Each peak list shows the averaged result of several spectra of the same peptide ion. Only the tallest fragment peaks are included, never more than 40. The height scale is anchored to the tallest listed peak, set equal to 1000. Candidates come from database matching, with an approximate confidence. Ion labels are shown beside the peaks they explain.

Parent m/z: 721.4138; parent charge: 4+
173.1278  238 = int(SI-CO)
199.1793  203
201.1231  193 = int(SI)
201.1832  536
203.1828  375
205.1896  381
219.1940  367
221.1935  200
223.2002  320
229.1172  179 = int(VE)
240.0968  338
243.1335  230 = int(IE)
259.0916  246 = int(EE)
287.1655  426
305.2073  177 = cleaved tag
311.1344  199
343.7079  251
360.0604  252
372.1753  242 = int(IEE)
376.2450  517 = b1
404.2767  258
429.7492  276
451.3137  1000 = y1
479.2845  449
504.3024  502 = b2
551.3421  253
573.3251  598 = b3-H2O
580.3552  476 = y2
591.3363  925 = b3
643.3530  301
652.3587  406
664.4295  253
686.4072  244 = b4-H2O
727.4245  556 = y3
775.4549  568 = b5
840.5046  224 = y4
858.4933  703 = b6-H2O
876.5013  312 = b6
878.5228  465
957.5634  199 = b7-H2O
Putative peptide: [iTRAQ8plex]-AQSIATVEQAAALIEELLFEK[iTRAQ8plex] 0.90
Elemental formula: C116[13C]14H216N30[15N]2O40; Bonds covered: 9 of 20; Order taken from the database: I4-A5, V7-L17

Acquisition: The analysed material came from Arabidopsis thaliana. Frag. method: HCD.